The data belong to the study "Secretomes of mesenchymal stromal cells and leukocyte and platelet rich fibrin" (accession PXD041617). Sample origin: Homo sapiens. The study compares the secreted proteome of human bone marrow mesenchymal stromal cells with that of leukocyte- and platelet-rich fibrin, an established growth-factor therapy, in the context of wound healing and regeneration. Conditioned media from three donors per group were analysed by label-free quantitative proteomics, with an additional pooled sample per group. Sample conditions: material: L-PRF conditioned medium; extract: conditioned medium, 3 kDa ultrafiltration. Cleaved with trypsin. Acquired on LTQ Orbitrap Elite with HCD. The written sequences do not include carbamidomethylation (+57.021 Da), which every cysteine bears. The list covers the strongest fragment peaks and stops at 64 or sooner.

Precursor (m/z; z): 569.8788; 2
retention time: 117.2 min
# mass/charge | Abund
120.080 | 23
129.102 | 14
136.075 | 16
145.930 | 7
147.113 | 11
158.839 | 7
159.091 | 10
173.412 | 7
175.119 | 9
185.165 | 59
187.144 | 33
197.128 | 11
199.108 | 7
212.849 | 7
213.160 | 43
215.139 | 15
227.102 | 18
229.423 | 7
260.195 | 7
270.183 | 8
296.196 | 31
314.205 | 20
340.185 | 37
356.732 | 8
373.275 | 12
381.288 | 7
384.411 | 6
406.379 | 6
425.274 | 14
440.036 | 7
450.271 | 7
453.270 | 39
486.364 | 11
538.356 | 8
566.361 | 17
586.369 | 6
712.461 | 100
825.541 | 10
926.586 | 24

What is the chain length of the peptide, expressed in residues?
It has 10 residues.

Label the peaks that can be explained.
147.113: y1+ +K
260.195: y2+ +I
373.275: y3+ +I
486.364: y4+ +I
712.461: y6+ +PE
356.732: y6++
825.541: y7+ +I
926.586: y8+ +T
213.160: b2+ +VL
314.205: b3+ +T
129.102: y1-H2O+
296.196: b3-H2O+
185.165: a2+
187.144: internal LT-CO
197.128: internal LT-H2O
199.108: internal PE-CO
215.139: internal LT
227.102: internal PE
340.185: internal IPE
425.274: internal LTIP
453.270: internal IPEI

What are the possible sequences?
VLTIPEIIIK - confident, 99%

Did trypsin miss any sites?
Missed cleavages: none.

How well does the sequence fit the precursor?
With a calculated m/z of 569.8759, the error comes to +5.0 ppm.

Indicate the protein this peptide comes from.
Coagulation factor XIII A chain (F13A1, P00488), residues 627 to 636.

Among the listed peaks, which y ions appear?
y1, y2, y3, y4, y6, y7 and y8.